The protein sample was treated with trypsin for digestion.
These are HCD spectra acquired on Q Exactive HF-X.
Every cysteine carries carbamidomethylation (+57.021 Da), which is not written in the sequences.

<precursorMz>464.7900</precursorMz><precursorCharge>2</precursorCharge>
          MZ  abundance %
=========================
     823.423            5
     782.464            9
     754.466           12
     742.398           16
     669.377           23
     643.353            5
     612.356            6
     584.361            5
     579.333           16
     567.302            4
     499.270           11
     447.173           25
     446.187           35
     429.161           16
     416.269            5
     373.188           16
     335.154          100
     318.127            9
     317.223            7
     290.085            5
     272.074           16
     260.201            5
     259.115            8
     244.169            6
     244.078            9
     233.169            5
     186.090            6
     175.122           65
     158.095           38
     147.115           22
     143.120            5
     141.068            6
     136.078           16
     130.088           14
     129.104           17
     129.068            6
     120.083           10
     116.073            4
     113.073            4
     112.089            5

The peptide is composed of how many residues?
A total of 8 residues.

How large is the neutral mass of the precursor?
927.565 Da, the result of (m/z minus 1.00728) times 2.

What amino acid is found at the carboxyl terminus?
It is lysine (K).

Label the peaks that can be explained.
147.115 = y1; 260.201 = y2; 317.223 = y3; 499.270 = b4; 612.356 = b5; 669.377 = b6; 782.464 = b7; 129.104 = y1-H2O; 130.088 = y1-NH3; 584.361 = a5; 754.466 = a7; 112.089 = R-NH3 immonium

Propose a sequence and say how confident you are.
1) RDNLIGLK	secure, 99%

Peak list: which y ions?
y1, y2 and y3.

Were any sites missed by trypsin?
Count: 1. Location: after R1.